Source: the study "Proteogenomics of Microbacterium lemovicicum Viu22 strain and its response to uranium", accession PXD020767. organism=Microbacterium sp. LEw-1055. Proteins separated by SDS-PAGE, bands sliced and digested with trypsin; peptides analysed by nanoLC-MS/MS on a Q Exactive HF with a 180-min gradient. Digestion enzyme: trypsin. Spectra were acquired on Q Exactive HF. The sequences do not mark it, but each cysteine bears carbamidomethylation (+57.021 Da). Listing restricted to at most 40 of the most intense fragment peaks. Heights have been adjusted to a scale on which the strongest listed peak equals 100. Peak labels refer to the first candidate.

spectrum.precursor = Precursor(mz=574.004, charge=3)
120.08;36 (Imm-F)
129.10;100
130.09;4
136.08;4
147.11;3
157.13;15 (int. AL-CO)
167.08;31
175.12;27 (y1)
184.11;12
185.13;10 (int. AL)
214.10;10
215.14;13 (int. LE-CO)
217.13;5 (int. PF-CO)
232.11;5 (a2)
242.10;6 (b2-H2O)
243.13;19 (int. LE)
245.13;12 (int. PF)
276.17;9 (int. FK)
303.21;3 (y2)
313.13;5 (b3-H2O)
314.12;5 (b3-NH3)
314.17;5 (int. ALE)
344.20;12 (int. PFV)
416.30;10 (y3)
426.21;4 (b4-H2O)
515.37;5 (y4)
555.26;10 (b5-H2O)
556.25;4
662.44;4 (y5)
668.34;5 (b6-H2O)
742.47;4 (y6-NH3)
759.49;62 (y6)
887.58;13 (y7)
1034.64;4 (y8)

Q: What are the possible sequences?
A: QMALELFKPFVIKR
Reliability: high

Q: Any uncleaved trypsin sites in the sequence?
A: 1 altogether: after K13.